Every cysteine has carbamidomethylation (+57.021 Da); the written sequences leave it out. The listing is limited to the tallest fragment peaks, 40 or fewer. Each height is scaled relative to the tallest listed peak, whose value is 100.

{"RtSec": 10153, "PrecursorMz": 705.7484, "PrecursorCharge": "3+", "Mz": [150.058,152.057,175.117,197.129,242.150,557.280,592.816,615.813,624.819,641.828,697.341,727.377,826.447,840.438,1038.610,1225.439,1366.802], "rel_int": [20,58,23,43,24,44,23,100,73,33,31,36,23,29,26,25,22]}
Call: VGLLQPLDQIVLVAVSSAHR (confidence 0.90)
Mods: none
Chemical formula: C95H163N27O27
Precursor error: +1.0 ppm
Matched intensity: 24%
Protein: Molybdopterin synthase catalytic subunit (moaE, Q1LLY5)
Order not shown by the fragments: V1-I10, V11-L12, A14-V15, S16-H19
Interpreted peaks: 175.12: y1 | 557.28: y5 | 727.38: y7 | 826.45: y8 | 1038.61: y10

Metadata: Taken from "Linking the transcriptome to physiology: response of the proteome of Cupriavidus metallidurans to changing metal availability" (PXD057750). The origin of the sample is Cupriavidus metallidurans CH34. Sample details: medium: Tris-buffered mineral salt medium with sodium gluconate. Enzyme used for proteolysis: trypsin. Fragmentation was carried out by HCD, with Orbitrap Exploris 480 as the instrument.